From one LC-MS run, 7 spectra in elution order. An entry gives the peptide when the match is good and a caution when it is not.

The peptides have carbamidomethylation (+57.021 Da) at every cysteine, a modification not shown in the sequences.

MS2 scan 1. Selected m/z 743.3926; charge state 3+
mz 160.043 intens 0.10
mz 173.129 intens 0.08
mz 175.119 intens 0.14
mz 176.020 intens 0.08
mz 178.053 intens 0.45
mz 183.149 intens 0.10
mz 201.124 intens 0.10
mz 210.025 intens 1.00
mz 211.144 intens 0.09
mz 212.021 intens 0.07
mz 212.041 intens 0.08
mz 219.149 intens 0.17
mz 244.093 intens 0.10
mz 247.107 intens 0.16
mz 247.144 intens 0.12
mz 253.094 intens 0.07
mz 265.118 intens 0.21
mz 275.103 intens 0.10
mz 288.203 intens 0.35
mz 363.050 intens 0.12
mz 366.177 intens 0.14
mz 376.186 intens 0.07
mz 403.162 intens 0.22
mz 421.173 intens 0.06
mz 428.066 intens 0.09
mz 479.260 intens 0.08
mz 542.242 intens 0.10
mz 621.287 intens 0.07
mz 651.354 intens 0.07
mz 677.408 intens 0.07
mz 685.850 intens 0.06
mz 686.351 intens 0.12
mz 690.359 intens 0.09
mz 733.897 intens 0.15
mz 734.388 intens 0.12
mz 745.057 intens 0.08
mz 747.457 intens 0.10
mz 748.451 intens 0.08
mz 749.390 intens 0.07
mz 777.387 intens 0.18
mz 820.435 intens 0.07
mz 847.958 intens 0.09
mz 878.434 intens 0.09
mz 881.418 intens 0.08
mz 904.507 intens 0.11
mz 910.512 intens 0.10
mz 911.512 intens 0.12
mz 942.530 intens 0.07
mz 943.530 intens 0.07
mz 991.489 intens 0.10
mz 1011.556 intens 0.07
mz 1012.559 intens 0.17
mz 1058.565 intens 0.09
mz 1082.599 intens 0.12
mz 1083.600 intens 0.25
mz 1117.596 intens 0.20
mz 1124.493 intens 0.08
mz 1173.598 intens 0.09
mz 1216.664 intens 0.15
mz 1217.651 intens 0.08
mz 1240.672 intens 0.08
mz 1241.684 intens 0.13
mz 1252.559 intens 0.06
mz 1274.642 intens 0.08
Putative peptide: EYQIIDHLVGPTLKDEVMK 90%
Molecular formula: C100H162N24O31S | Explained intensity: 16% | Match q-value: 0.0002
Explained peaks: 265.118: a(2), 275.103: b(2)-H2O, 403.162: b(3)-H2O, 421.173: b(3), 621.287: y(5), 749.390: y(6), 847.958: y(15) 2+, 881.418: b(7)-H2O, 904.507: y(16) 2+, 1117.596: y(10), 1216.664: y(11)

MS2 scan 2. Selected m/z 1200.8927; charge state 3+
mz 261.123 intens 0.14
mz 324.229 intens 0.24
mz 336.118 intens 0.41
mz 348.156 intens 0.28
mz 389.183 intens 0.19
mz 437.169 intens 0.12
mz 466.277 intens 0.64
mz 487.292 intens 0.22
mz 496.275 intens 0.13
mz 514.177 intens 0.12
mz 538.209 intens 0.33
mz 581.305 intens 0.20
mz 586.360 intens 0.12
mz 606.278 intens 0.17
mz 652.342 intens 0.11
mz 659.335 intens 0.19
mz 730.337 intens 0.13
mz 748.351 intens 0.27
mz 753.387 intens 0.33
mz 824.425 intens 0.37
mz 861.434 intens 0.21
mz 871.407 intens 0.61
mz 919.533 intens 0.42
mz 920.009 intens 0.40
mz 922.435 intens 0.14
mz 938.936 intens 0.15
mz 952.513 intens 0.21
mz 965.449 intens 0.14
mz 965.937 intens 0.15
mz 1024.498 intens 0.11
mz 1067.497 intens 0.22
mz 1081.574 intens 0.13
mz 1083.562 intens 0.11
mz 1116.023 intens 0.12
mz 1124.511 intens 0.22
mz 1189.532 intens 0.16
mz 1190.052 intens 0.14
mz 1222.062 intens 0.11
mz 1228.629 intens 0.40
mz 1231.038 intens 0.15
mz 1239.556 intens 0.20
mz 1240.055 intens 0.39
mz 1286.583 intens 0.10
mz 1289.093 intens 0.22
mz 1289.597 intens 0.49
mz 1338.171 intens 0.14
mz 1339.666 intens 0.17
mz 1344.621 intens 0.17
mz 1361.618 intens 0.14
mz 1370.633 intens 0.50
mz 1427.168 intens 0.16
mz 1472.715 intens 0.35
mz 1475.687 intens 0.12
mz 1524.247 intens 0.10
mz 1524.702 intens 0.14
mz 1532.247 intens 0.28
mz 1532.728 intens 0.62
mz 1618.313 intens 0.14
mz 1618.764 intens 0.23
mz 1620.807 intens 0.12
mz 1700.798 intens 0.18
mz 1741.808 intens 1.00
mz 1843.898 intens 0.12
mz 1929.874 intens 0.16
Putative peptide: TTYGDPLIYVTENGFSTPGDEDFEKATADYKR 99%
Molecular formula: C160H234N38O57 | Explained intensity: 68% | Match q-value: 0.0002
Explained peaks: 324.229: int. PLI, 336.118: int. YGD, 348.156: b(3)-H2O, 437.169: int. TYGD, 466.277: y(3), 487.292: int. PLIY, 514.177: int. PGDED, 538.209: b(5), 581.305: y(4), 586.360: int. PLIYV, 652.342: y(5), 730.337: b(7)-H2O, 748.351: b(7), 753.387: y(6), 824.425: y(7), 861.434: b(8), 871.407: y(15) 2+, 952.513: y(8), 965.449: y(17) 2+, 1024.498: b(9), 1067.497: y(19) 2+, 1081.574: y(9), 1124.511: y(20) 2+, 1228.629: y(10), 1231.038: y(22)-NH3 2+, 1239.556: y(22) 2+, 1240.055: y(22) 2+ iso1, 1289.093: y(23) 2+, 1289.597: y(23) 2+ iso1, 1361.618: y(24)-H2O 2+, 1370.633: y(24) 2+, 1427.168: y(25) 2+, 1472.715: y(12), 1524.702: b(14), 1532.247: y(27) 2+, 1741.808: y(15), 1929.874: y(17)

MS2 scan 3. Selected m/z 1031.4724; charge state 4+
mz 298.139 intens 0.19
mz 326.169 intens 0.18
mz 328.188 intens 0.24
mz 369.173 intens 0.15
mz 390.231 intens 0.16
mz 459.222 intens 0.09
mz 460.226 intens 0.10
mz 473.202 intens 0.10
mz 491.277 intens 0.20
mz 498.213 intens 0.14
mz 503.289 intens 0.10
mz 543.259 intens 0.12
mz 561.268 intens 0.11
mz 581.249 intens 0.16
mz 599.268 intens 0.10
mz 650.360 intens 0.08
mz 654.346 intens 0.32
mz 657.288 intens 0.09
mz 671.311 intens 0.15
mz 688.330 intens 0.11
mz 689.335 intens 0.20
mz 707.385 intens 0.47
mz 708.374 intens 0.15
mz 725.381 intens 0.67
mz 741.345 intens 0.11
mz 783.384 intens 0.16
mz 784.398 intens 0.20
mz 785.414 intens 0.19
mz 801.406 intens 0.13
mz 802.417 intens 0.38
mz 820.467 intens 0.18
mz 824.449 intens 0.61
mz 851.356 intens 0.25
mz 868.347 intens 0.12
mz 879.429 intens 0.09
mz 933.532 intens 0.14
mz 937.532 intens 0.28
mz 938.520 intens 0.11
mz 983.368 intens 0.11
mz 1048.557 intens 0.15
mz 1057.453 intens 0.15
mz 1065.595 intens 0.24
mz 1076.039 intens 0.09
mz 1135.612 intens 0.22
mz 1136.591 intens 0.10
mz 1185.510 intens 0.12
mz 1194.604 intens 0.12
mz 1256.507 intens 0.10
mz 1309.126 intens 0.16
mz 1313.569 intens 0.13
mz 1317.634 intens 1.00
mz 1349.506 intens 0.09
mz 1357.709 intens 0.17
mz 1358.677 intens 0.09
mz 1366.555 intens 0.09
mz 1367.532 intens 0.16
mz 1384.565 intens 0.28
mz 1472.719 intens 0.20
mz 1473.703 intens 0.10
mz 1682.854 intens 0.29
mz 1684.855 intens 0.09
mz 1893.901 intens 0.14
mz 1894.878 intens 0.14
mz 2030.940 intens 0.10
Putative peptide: YAQDFNEDATTQPAEAETLANCPIDYEQLVAYTGSVK 90%
Molecular formula: C179H268N44O66S | Explained intensity: 42% | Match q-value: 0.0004 | Protein's organism: Arabidopsis thaliana
Explained peaks: 298.139: int. PAE, 326.169: int. PID, 369.173: int. PAEA, 390.231: y(4), 491.277: y(5), 599.268: int. PAEAET, 654.346: y(6), 725.381: y(7), 784.398: y(14)-H2O 2+, 824.449: y(8), 868.347: b(7), 937.532: y(9), 983.368: b(8), 1048.557: y(10)-NH3, 1065.595: y(10), 1256.507: b(11), 1357.709: y(12), 1366.555: b(12)-H2O, 1367.532: b(12)-NH3, 1384.565: b(12), 1472.719: y(13), 1682.854: y(15)

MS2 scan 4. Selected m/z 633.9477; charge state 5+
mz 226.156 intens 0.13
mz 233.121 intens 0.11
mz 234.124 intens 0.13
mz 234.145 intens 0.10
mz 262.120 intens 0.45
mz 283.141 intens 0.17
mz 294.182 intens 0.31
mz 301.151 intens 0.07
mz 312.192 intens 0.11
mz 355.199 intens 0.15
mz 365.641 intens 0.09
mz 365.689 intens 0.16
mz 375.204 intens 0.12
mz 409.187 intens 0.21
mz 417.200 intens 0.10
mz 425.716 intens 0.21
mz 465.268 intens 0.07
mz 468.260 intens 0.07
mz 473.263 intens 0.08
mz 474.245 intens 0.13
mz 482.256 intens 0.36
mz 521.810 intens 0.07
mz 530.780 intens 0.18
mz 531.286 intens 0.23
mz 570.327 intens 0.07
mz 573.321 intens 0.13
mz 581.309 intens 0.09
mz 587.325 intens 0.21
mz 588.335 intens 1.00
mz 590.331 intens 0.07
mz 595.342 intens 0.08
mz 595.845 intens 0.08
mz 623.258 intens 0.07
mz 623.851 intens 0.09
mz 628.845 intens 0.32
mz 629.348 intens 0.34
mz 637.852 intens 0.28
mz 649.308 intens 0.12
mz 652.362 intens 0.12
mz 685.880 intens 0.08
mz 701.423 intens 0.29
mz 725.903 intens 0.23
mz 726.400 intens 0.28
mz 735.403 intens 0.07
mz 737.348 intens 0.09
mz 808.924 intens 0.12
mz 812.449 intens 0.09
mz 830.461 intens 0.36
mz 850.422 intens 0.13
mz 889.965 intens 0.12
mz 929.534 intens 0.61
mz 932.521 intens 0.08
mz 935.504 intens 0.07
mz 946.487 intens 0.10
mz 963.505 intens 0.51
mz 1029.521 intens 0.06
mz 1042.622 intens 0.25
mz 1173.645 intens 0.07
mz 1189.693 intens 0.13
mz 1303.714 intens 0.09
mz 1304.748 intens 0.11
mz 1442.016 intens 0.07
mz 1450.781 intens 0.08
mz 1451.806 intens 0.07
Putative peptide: KVSPWHDIPLTLGDGVFNFIVEIPKESK 99%
Molecular formula: C149H229N35O41 | Explained intensity: 85% | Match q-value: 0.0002
Explained peaks: 226.156: int. PK, 234.124: int. FN-CO, 234.145: y(2), 262.120: int. FN, 294.182: int. PLT-H2O, 312.192: int. PLT, 355.199: int. PKE, 375.204: int. NFI, 409.187: int. FNF, 417.200: b(7)-NH3 2+, 425.716: b(7) 2+, 465.268: y(8) 2+, 473.263: y(4)-H2O, 482.256: b(8) 2+, 521.810: y(9) 2+, 530.780: b(9) 2+, 531.286: b(9) 2+ iso1, 570.327: y(5)-H2O, 581.309: b(5)-NH3, 587.325: b(10) 2+, 588.335: y(5), 595.342: y(10) 2+, 595.845: y(10) 2+ iso1, 628.845: b(11)-H2O 2+, 629.348: b(11)-H2O 2+ iso1, 637.852: b(11) 2+, 649.308: int. PWHDI, 652.362: y(11) 2+, 685.880: b(12)-NH3 2+, 701.423: y(6), 725.903: y(12) 2+, 726.400: y(12) 2+ iso1, 735.403: b(6), 808.924: b(15) 2+, 812.449: y(7)-H2O, 830.461: y(7), 850.422: b(7), 889.965: y(16) 2+, 929.534: y(8), 935.504: a(8), 946.487: b(8)-NH3, 963.505: b(8), 1042.622: y(9), 1173.645: b(10), 1189.693: y(10), 1303.714: y(11), 1450.781: y(12)

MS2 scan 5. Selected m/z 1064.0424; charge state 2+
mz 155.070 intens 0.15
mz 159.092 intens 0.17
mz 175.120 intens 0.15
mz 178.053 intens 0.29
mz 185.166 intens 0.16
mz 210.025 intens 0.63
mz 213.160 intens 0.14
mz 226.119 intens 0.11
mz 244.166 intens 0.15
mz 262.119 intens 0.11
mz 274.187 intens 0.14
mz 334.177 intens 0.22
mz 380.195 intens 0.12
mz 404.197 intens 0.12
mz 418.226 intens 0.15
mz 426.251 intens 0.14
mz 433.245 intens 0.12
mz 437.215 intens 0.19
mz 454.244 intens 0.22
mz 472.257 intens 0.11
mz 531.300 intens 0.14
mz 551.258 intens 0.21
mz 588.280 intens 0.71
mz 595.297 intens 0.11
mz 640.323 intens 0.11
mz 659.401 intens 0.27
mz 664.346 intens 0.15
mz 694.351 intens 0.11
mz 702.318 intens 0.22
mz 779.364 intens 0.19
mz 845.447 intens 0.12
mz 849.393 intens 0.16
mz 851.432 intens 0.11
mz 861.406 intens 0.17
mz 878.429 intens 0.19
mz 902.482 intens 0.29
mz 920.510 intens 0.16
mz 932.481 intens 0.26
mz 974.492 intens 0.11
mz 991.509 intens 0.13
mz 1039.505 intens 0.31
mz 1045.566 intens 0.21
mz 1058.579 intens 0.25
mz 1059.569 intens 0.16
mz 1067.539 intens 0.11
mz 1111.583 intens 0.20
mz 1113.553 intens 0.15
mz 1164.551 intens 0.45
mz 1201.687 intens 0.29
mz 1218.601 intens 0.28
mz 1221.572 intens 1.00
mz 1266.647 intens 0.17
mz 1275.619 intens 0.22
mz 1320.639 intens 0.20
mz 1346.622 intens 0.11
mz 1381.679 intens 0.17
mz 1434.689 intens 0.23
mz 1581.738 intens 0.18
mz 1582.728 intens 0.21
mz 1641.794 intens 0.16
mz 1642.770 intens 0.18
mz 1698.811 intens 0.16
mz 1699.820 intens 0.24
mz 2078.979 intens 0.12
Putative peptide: LVYGLFNVGPFAFNPSCPK 99%
Molecular formula: C102H147N23O25S | Explained intensity: 32% | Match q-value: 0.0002
Explained peaks: 185.166: a(2), 213.160: b(2), 244.166: y(2), 334.177: int. YGL, 404.197: y(3), 433.245: b(4), 588.280: y(5), 702.318: y(6), 849.393: y(7), 1164.551: y(10), 1221.572: y(11), 1320.639: y(12), 1434.689: y(13), 1581.738: y(14), 1582.728: y(14) iso1
Likely co-fragmented peptide: WPLGWPVGAFPGPQGPYYCGVGADKIWGR/3 at m/z 1063.53, with 175.120: y(1), 454.244: b(4), 531.300: y(4), 640.323: b(5), 659.401: y(5), 902.482: y(8), 1058.579: y(10), 1218.601: y(11), 1641.794: y(14), 1698.811: y(15)

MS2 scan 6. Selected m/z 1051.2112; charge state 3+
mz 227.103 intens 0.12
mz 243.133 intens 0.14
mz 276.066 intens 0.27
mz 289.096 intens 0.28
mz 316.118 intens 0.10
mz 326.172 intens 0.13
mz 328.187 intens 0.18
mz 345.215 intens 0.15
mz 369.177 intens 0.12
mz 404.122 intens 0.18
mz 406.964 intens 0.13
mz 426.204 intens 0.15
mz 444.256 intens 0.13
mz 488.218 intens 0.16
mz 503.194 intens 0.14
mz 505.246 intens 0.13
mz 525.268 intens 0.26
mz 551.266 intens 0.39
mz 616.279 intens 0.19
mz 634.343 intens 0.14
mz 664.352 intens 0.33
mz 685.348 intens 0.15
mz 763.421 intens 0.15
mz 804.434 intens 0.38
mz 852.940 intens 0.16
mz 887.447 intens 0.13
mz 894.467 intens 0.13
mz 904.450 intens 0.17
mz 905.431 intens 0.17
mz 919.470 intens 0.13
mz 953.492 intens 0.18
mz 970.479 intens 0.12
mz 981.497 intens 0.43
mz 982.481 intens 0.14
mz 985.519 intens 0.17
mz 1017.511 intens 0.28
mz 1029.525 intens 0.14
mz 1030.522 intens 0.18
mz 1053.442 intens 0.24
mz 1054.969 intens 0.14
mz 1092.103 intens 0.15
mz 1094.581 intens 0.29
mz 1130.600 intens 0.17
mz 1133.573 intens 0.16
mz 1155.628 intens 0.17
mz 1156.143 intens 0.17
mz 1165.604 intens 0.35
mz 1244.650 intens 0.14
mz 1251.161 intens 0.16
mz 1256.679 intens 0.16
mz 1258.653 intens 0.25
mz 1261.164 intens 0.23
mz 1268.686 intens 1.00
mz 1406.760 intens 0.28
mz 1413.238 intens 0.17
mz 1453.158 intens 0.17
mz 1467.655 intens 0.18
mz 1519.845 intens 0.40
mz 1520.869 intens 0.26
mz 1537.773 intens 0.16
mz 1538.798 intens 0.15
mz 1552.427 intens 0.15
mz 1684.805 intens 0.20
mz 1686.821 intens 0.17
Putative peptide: VLDCQPEGAAVQNHIIQLALSMVISESTK 90%
Molecular formula: C135H227N37O45S2 | Explained intensity: 40% | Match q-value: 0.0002
Explained peaks: 328.187: b(3), 404.122: int. DCQ, 488.218: b(4), 525.268: int. PEGAAV, 551.266: y(5), 616.279: b(5), 664.352: y(6), 763.421: y(7), 894.467: y(8), 981.497: y(9), 1029.525: b(19) 2+, 1094.581: y(10), 1155.628: y(22) 2+, 1165.604: y(11), 1244.650: b(23) 2+, 1268.686: y(24) 2+, 1406.760: y(13), 1519.845: y(14)

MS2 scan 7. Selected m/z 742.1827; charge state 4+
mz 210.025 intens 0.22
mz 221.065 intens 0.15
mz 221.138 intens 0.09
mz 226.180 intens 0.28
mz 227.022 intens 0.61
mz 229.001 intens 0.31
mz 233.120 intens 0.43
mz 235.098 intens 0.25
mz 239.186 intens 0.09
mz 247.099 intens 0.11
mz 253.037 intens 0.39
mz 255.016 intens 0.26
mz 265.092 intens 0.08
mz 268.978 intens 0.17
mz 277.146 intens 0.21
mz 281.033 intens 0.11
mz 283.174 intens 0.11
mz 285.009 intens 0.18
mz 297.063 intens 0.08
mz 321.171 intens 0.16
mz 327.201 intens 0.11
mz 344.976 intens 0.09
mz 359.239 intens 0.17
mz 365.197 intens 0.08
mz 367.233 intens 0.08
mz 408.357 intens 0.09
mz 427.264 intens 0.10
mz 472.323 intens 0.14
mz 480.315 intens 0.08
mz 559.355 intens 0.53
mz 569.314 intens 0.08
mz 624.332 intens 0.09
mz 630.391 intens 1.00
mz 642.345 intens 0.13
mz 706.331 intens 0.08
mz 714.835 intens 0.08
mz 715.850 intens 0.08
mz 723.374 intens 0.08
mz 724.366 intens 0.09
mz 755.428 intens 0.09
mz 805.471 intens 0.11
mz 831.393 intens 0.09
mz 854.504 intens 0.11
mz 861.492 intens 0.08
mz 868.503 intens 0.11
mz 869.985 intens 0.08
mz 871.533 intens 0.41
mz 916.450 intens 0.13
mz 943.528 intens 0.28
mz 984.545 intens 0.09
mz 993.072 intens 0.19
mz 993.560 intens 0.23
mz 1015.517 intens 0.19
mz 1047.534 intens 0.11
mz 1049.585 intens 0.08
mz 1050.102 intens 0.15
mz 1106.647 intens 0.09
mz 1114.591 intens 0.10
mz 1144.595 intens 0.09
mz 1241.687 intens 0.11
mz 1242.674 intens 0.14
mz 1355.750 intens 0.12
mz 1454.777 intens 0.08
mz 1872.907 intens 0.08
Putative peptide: TSSPLGVLLIVFESRPDALVQIASLAIR 45% or TSSPIGVLLIVFESRPDALVQIASLAIR 45%
Explained peaks for the first candidate: 359.239: y(3), 367.233: int. PLGV, 427.264: y(8)-H2O 2+, 472.323: y(4), 480.315: int. PLGVL, 559.355: y(5), 624.332: b(7)-H2O, 630.391: y(6), 642.345: b(7), 755.428: b(8), 805.471: y(15) 2+, 854.504: y(8)-NH3, 868.503: b(9), 869.985: y(16) 2+, 871.533: y(8), 943.528: y(17) 2+, 984.545: y(18)-NH3 2+

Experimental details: Source organism: Arabidopsis thaliana. 2-week-old seedlings ground in liquid nitrogen, extracted in SPII+ buffer, anti-FLAG M2 or RFP-trap magnetic bead IP; digested peptides run on an Ultimate 3000 nanoLC with a 90 min gradient on a Q Exactive; Proteome Discoverer search against Araport11. Recorded for this sample: strain: Col-0; material: seedlings; time: 2 weeks old. Proteolytic enzyme: trypsin. Acquired on Q Exactive with HCD.